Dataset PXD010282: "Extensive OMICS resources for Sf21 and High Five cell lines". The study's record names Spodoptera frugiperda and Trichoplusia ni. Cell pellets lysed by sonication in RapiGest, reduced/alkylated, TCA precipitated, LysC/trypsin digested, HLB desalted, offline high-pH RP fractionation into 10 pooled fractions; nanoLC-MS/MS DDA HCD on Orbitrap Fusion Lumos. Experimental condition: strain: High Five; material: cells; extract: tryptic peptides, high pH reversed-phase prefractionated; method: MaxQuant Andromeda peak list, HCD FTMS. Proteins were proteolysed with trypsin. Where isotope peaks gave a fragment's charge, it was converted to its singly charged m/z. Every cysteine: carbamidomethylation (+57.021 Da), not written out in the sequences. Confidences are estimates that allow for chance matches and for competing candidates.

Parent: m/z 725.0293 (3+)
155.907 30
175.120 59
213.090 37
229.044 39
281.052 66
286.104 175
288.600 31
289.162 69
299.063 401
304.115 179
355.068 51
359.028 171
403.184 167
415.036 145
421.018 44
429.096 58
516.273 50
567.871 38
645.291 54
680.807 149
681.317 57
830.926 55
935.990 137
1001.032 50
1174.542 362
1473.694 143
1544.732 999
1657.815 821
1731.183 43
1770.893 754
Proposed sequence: SSEVLLALADAADDRDLENR
Estimated probability: 99%
PTMs: none; Formula: C89H149N27O36; Explained intensity: 73%; Bond coverage: 10 of 19; Species: Trichoplusia ni; Order taken from the database: S1-E3, A11-E18
Peak labels: 175.120: y1 | 286.104: b3-18 | 289.162: y2 | 304.115: b3 | 403.184: b4 | 516.273: b5 | 645.291: y11(2+) | 680.807: y12(2+) | 1174.542: y10 | 1473.694: y13 | 1544.732: y14 | 1657.815: y15 | 1770.893: y16